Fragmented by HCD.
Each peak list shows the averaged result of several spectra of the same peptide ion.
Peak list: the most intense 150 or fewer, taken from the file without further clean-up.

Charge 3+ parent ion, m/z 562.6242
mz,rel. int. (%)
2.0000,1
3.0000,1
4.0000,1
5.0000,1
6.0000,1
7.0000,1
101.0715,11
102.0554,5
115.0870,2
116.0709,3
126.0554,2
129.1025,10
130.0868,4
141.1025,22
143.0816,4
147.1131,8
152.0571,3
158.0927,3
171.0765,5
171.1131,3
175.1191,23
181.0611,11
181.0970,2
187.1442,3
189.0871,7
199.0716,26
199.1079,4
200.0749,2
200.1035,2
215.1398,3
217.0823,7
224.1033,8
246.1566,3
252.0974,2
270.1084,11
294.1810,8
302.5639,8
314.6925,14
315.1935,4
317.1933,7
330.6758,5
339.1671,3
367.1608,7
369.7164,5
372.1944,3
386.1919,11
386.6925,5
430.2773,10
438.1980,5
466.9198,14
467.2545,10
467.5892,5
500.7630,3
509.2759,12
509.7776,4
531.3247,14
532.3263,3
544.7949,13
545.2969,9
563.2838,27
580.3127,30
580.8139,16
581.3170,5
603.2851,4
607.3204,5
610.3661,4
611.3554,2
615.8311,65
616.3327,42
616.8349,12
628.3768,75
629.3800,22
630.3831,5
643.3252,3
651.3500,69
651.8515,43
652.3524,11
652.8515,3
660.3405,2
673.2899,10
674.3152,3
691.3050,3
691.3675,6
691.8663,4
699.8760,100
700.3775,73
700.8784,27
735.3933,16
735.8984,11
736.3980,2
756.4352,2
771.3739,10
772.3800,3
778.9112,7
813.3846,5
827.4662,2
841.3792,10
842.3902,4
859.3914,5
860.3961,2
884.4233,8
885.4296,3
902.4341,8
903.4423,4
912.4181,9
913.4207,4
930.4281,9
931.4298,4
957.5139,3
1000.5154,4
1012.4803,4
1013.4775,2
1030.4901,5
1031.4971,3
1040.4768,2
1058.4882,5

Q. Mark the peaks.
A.
- y1 +R, 175.1191
- y2 +A, 246.1566
- y3 +A, 317.1933
- y4 +L, 430.2773
- y5 +T, 531.3247
- y6 +P, 628.3768
- y6 2+, 314.6925
- y7 +Q, 756.4352
- y8 +A, 827.4662
- b8, 691.3050
- b10 +PA, 859.3914
- b11 +A, 930.4281
- b12 +Q, 1058.4882
- y1-NH3, 158.0927
- y6-H2O, 610.3661
- y6-NH3, 611.3554
- y7-H2O 2+, 369.7164
- b8-H2O, 673.2899
- b10-H2O, 841.3792
- b11-H2O, 912.4181
- b12-H2O, 1040.4768
- a11, 902.4341
- a12, 1030.4901
- Imm-Q, 101.0715
- y6 2+ iso1, 315.1935
- y5 iso1, 532.3263
- y6 iso1, 629.3800
- y6 iso2, 630.3831
- b10-H2O iso1, 842.3902
- b10 iso1, 860.3961
- a11 iso1, 903.4423
- b11-H2O iso1, 913.4207
- b11 iso1, 931.4298
- a12 iso1, 1031.4971

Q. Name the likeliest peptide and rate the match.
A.
* ESAPAAAAPAAQPTLAAR plus a sodium ion in place of a proton (+21.982 Da), site not determined, confident

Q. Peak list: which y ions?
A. y1, y2, y3, y4, y5, y6, y7 and y8.